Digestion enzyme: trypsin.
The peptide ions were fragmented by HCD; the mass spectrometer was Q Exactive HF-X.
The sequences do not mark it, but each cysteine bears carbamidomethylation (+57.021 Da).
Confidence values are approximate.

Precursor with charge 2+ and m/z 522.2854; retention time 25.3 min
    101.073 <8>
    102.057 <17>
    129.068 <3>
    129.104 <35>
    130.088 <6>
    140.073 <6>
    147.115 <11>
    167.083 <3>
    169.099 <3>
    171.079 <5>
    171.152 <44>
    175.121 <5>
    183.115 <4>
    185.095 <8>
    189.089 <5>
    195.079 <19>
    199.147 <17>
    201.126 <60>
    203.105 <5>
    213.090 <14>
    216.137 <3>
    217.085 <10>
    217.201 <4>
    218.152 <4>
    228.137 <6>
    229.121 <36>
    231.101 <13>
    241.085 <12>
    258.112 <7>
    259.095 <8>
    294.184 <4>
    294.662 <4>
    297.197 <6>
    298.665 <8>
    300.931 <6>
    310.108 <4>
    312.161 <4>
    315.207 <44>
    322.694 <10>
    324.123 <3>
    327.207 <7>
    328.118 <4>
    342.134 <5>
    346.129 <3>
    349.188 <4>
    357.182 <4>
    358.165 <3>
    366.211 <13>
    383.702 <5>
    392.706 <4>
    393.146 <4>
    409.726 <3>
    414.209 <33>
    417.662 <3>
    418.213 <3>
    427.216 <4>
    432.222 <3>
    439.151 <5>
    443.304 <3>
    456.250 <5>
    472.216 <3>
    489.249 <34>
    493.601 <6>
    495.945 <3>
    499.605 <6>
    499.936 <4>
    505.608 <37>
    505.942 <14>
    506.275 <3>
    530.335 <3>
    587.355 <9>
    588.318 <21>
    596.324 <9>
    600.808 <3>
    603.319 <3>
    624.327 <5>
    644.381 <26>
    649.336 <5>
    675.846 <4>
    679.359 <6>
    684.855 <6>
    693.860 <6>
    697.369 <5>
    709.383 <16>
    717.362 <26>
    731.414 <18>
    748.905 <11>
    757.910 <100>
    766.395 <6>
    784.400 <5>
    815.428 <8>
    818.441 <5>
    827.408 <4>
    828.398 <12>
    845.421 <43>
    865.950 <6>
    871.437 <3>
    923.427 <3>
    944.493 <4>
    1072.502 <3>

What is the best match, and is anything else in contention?
VVQEVGQER [0.99]

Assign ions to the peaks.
[(101.073, "imm(Q)"), (102.057, "imm(E)"), (171.152, "a2"), (175.121, "y1"), (199.147, "b2"), (294.662, "y5++"), (327.207, "b3"), (357.182, "internal-VQE"), (432.222, "y3"), (456.250, "b4"), (489.249, "y4"), (588.318, "y5"), (717.362, "y6"), (827.408, "y7-H2O"), (828.398, "y7-NH3"), (845.421, "y7"), (944.493, "y8")]
Another precursor seems to contribute: VEETDPGIRGDTSSGGSKPAK (4+, m/z 522.77): y1 147.115, y2 218.152, b2 229.121, y3 315.207, b3 358.165, y4 443.304, y5 530.335, y6 587.355, y7 644.381, y8 731.414